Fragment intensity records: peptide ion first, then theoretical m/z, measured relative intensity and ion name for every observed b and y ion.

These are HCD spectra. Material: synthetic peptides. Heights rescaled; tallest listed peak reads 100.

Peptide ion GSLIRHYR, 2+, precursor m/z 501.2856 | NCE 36
1) add_peak(145.06, 11) [b2]
2) add_peak(175.12, 100) [y1]
3) add_peak(258.14, 21) [b3]
4) add_peak(316.17, 3) [y4^2]
5) add_peak(338.18, 26) [y2]
6) add_peak(371.23, 6) [b4]
7) add_peak(372.72, 6) [y5^2]
8) add_peak(414.23, 3) [b7^2]
9) add_peak(429.26, 4) [y6^2]
10) add_peak(475.24, 67) [y3]
11) add_peak(527.33, 43) [b5]
12) add_peak(664.39, 29) [b6]
13) add_peak(827.45, 16) [b7]

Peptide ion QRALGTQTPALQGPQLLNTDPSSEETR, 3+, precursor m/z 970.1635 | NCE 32
1) add_peak(175.12, 9) [y1]
2) add_peak(276.17, 7) [y2]
3) add_peak(285.17, 2) [b2]
4) add_peak(403.19, 3) [y7^2]
5) add_peak(405.21, 4) [y3]
6) add_peak(428.74, 2) [b8^2]
7) add_peak(469.29, 5) [b4]
8) add_peak(512.78, 5) [b10^2]
9) add_peak(534.25, 3) [y4]
10) add_peak(621.28, 3) [y5]
11) add_peak(627.36, 3) [b6]
12) add_peak(633.35, 2) [b12^2]
13) add_peak(661.86, 5) [b13^2]
14) add_peak(708.32, 4) [y6]
15) add_peak(710.39, 5) [b14^2]
16) add_peak(755.42, 7) [b7]
17) add_peak(774.42, 6) [b15^2]
18) add_peak(793.89, 6) [y14^2]
19) add_peak(805.37, 100) [y7]
20) add_peak(830.96, 5) [b16^2]
21) add_peak(856.46, 26) [b8]
22) add_peak(920.40, 12) [y8]
23) add_peak(1021.44, 13) [y9]
24) add_peak(1024.55, 14) [b10]
25) add_peak(1027.01, 3) [y19^2]
26) add_peak(1135.49, 36) [y10]
27) add_peak(1137.64, 14) [b11]
28) add_peak(1248.57, 23) [y11]
29) add_peak(1265.70, 20) [b12]
30) add_peak(1322.72, 15) [b13]
31) add_peak(1361.65, 7) [y12]
32) add_peak(1586.77, 5) [y14]
33) add_peak(1643.79, 8) [y15]

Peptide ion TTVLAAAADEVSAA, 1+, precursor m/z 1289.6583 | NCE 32
1) add_peak(203.10, 17) [b2]
2) add_peak(302.17, 75) [b3]
3) add_peak(415.26, 56) [b4]
4) add_peak(486.29, 77) [b5]
5) add_peak(557.33, 100) [b6]
6) add_peak(628.37, 73) [b7]
7) add_peak(699.40, 25) [b8]
8) add_peak(814.43, 27) [b9]